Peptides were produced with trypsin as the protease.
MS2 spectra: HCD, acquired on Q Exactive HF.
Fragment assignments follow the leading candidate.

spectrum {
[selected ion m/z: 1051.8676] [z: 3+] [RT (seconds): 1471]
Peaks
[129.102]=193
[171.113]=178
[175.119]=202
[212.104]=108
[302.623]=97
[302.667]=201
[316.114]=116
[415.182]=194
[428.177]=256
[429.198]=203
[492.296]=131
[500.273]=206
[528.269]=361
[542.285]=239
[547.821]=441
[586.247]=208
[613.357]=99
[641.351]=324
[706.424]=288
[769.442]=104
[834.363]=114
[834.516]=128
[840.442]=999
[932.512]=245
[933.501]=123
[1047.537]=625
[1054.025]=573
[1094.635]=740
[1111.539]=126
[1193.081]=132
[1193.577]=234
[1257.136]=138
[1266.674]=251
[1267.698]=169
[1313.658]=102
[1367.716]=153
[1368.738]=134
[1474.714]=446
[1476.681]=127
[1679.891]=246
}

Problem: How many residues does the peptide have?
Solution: Number of residues: 28.

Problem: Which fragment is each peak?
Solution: 171.11 is b2+; 175.12 is y1+; 212.10 is internal PN; 316.11 is internal AED; 415.18 is b4+; 428.18 is internal DPQS; 429.20 is internal AEDL; 492.30 is y4+; 500.27 is a5+; 528.27 is b5+; 547.82 is y9++; 586.25 is internal PNTTGD; 613.36 is a6+; 641.35 is b6+; 706.42 is y6+; 769.44 is b7+; 834.52 is y7+; 840.44 is y15++; 932.51 is b8+; 1047.54 is b9+; 1054.03 is y19++; 1094.64 is y9+; 1111.54 is y20++; 1193.08 is y21++; 1193.58 is y21++ M+1; 1257.14 is y22++; 1266.67 is y11+; 1313.66 is y23++; 1367.72 is y12+; 1474.71 is b13+; 1679.89 is y15+

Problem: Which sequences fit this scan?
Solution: VAEDLLKYDPQSDPNTTGDPYKTLFVAR (firm)

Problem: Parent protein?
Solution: RRM domain-containing protein (LOC100845610, I1I319), residues 118 to 145.

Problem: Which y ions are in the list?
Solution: y1, y4, y6, y7, y9, y11, y12, y15, y19, y20, y21, y22 and y23.

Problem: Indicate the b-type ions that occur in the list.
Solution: b2, b4, b5, b6, b7, b8, b9 and b13.

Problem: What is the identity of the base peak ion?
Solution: Peak m/z 840.442 -> y15++: the last 15 residues (PNTTGDPYKTLFVAR), charge 2+.